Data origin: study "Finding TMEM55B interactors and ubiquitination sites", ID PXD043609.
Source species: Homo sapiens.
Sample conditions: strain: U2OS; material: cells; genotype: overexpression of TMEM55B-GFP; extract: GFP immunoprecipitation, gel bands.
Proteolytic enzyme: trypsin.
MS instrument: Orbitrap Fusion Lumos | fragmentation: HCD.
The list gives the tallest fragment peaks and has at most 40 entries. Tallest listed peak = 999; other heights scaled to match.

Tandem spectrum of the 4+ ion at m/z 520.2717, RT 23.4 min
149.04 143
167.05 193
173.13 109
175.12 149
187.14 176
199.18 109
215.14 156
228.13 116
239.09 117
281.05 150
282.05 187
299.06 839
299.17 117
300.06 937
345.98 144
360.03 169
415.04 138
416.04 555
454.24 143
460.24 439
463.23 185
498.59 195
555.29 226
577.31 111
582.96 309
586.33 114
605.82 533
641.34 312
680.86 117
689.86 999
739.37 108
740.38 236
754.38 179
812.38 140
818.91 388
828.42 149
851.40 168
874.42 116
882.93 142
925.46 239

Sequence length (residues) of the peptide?
Length: 18 residues.

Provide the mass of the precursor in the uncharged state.
The neutral mass is 2077.058 Da, from (m/z − 1.00728) × 4.

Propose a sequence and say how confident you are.
LTVQEEPATTNREPSHIR
Confidence in the match: near certain

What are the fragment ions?
mz,ion
175.12,y1
187.14,a2
215.14,b2
228.13,internal-VQ
460.24,y12+++
555.29,y9++
605.82,y10++
641.34,y11++
680.86,y12-H2O++
689.86,y12++
754.38,y13++
818.91,y14++
874.42,y15-NH3++
882.93,y15++

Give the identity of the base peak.
The signal at m/z 689.86 corresponds to y12++, namely the last 12 residues (PATTNREPSHIR), charge 2+.

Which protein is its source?
Glutathione S-transferase C-terminal domain-containing protein (GSTCD, Q8NEC7), residues 246 to 263.

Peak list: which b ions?
b2.

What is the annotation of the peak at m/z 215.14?
The ion b2 accounts for m/z 215.14: the first 2 residues (LT), charge 1+.